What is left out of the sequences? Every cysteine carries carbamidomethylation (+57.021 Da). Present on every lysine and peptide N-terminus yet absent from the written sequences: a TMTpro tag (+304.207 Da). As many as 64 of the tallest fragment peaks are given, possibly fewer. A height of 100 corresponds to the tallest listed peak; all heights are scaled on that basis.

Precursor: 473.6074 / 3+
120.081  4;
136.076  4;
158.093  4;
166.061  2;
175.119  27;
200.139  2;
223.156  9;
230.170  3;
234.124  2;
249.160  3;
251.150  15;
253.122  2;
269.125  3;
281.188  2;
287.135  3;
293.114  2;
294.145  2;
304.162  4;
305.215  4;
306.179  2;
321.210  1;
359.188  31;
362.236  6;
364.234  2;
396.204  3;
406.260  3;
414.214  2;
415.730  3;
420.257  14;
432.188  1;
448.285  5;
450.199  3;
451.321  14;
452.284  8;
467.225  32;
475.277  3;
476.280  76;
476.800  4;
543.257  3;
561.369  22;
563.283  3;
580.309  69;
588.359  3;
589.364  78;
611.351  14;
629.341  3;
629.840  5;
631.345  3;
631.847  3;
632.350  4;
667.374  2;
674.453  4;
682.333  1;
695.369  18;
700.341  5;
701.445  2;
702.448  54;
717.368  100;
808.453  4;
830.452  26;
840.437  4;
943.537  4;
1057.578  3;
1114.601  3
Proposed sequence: GNILHLYER - very high
Mods: only the fixed ones | Theoretical neutral mass: 1417.8002 Da | Precursor error: +0.1 ppm | Cleavages seen: 8 of 8 | Termini: one end was not made by the enzyme | Order taken from the database: none
Marked peaks:
- 717.368: y5
- 589.364: b3
- 476.280: b2
- 580.309: y4
- 702.448: b4
- 467.225: y3
- 359.188: y5^2
- 175.119: y1
- 830.452: y6
- 561.369: a3
- 251.150: internal LH
- 420.257: b5^2
- 223.156: internal LH-CO
- 362.236: b1
- 448.285: a2
- 700.341: y5-NH3
- 476.800: b6^2
- 305.215: whole tag
- 674.453: a4
- 136.076: imm. Y
- 304.162: y2
- 943.537: y7
- 158.093: y1-NH3
- 415.730: y6^2
- 450.199: y3-NH3
- 287.135: y2-NH3
- 1057.578: y8
- 563.283: y4-NH3
- 543.257: internal HLYE
- 364.234: internal ILH
- 414.214: internal HLY
- 293.114: internal YE

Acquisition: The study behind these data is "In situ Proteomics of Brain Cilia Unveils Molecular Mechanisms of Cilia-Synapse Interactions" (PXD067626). Source species: Mus musculus. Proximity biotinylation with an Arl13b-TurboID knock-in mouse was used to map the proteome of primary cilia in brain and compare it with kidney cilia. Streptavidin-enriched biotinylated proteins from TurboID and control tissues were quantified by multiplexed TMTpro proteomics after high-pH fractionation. Recorded for this sample: extract: streptavidin-enriched biotinylated proteins; fraction: fraction 7. Digestion enzyme: trypsin. Precursor fragmentation: HCD.